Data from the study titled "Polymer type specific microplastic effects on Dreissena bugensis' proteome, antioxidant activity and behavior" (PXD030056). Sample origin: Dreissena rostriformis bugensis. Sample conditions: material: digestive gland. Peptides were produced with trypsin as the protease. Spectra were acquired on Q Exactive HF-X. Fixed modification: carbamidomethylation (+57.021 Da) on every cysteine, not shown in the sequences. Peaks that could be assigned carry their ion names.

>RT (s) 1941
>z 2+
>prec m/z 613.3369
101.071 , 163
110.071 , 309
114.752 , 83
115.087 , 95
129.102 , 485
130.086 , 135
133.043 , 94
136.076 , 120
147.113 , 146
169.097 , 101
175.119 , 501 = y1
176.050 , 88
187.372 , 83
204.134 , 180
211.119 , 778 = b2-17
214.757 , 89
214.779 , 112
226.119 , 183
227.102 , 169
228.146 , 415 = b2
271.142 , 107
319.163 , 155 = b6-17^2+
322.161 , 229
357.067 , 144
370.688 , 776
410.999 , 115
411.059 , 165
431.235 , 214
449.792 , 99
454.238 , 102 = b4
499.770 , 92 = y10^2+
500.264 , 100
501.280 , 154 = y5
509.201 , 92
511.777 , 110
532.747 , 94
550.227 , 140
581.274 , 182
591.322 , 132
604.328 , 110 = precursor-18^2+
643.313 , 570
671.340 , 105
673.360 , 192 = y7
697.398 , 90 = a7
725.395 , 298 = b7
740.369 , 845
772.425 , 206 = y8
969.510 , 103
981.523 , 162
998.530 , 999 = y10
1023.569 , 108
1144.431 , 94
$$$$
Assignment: ARPEVTAPASAR
Probability correct: 90%
Formula: C51H88N18O17 | Monoisotopic mass: 1224.6575 Da | Precursor mass error: +1.4 ppm | Share of listed intensity explained: 36% | Observed mass: 1224.659 Da | Stretches of unproven order: A1-R2, P3-E4, T6-A7, P8-A11